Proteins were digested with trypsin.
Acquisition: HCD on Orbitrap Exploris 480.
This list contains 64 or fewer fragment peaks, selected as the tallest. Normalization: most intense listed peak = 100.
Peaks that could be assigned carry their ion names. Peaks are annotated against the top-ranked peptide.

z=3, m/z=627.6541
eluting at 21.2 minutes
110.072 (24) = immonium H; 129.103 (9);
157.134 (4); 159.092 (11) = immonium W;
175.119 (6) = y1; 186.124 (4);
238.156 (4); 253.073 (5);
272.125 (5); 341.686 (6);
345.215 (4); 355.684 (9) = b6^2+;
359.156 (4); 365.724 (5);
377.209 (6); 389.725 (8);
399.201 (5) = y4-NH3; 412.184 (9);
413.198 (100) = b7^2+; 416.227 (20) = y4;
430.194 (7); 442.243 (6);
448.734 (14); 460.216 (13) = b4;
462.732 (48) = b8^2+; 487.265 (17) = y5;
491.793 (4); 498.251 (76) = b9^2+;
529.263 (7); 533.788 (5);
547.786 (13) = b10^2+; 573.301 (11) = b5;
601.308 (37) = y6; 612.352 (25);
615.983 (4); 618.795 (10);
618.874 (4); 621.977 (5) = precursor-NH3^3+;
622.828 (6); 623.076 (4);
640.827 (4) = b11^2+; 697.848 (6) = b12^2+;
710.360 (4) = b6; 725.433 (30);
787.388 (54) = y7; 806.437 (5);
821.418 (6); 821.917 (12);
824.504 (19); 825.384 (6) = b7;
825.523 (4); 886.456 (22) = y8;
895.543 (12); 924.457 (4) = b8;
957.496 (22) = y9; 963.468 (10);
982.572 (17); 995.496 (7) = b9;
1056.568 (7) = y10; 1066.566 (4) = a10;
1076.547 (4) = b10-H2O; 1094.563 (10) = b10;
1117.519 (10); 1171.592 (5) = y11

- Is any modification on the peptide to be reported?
  The answer is no.

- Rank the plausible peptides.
  SRTDLHDVAVWNAPSGR (99%)
Probable co-eluting peptide: GDVSAVIGITGHK, charge 2, m/z 627.35; its peaks: b3 272.125, b4 359.156, b5 430.194, y4 442.243, b6 529.263, y6 612.352, y7 725.433, y8 824.504, y9 895.543, y10 982.572